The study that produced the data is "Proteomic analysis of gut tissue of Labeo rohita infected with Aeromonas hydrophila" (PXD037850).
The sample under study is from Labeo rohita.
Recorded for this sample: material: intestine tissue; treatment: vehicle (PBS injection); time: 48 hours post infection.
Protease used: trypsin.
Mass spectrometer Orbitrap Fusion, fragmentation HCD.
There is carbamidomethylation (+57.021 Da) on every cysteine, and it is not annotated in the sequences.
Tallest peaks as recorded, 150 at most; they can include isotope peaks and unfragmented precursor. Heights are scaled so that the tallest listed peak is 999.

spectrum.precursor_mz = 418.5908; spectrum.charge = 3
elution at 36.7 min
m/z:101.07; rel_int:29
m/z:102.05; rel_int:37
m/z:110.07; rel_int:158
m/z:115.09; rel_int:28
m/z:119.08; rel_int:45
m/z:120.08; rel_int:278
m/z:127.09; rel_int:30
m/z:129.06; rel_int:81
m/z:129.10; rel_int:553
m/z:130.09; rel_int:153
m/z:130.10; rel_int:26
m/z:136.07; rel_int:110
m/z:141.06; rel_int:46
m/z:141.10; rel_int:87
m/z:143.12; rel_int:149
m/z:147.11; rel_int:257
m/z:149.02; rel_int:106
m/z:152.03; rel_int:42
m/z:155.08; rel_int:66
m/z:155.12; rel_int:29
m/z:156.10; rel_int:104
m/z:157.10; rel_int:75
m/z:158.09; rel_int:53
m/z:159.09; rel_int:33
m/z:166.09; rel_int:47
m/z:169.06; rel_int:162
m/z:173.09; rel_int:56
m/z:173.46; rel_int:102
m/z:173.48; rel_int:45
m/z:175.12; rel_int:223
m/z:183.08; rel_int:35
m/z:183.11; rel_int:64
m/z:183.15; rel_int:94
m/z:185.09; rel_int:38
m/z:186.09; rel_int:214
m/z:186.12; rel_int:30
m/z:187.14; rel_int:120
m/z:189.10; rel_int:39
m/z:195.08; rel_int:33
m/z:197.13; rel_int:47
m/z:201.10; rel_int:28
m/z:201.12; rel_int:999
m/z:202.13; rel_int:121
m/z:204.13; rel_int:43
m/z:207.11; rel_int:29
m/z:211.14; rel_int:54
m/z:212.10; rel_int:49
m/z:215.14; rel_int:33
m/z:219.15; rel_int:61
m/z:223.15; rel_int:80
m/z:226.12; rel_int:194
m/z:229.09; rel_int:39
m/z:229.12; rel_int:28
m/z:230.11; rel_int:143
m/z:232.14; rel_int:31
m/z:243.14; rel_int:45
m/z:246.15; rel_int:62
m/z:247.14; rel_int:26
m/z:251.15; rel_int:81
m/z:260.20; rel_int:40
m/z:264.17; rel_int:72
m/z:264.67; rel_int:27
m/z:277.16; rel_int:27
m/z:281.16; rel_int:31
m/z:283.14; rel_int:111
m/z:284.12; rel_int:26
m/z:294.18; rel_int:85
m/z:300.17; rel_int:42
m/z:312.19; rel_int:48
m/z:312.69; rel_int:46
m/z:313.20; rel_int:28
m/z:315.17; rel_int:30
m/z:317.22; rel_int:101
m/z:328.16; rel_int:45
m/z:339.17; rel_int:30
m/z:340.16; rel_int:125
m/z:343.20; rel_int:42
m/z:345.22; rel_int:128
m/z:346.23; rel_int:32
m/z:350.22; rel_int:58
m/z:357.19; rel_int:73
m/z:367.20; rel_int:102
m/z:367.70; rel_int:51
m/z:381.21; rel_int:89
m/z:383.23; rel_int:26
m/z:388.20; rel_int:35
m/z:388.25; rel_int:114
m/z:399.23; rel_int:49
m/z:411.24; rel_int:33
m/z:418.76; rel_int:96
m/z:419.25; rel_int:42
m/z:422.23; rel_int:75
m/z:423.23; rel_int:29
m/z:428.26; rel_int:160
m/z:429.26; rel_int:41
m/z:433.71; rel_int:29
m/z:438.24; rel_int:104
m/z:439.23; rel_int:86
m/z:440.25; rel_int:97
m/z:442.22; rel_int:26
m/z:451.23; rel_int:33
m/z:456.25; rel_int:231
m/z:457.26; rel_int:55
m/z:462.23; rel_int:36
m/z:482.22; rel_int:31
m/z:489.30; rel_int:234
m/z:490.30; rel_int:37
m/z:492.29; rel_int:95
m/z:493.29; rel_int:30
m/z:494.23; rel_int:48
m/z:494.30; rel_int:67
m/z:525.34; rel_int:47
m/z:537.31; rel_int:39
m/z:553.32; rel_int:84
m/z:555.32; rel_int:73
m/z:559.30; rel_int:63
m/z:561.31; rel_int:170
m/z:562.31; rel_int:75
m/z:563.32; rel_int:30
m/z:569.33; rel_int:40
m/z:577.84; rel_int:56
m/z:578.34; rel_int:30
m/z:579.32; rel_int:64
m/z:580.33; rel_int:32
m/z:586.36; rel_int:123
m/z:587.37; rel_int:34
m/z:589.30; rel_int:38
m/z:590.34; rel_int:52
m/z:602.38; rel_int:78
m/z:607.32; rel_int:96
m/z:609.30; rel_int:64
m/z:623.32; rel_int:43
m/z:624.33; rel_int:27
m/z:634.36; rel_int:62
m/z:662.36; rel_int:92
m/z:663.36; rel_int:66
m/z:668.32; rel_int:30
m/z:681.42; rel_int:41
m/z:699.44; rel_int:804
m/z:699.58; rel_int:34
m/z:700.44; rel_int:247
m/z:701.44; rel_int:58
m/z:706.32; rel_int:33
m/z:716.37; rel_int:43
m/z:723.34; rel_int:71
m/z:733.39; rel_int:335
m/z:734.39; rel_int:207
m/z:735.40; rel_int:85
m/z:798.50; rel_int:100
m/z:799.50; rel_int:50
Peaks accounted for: 147.11 (y1+ +K), 260.20 (y2+ +I), 317.22 (y3+ +G), 388.25 (y4+ +A), 489.30 (y5+ +T), 602.38 (y6+ +L), 699.44 (y7+ +P), 350.22 (y7++), 798.50 (y8+ +V), 577.84 (y12++), 157.10 (b2+ +VG), 328.16 (b4+ +GN), 456.25 (b5+ +K), 555.32 (b6+ +V), 130.09 (y1-NH3+), 681.42 (y7-H2O+), 569.33 (y12-NH3++), 438.24 (b5-H2O+), 439.23 (b5-NH3+), 537.31 (b6-H2O+), 634.36 (b7-H2O+), 129.10 (a2+), 186.12 (a3+), 300.17 (a4+), 428.26 (a5+), 212.10 (int. TAG-H2O), 229.09 (int. GGN), 230.11 (int. TAG), 294.18 (int. PLT-H2O), 312.19 (int. PLT), 343.20 (int. LTAG), 357.19 (int. GGNK), 383.23 (int. PLTA), 399.23 (int. GNKV), 440.25 (int. PLTAG), 130.10 (a2+ 13C), 429.26 (a5+ 13C), 457.26 (b5+ 13C), 490.30 (y5+ 13C), 578.34 (y12++ 13C), 700.44 (y7+ 13C), 701.44 (y7+ 13C2), 799.50 (y8+ 13C)
Best match: VGGNKVPLTAGIK [confident]
Theoretical neutral mass: 1252.7503 Da | Matched intensity: 36% | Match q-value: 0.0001 | Order not shown by the fragments: G3-N4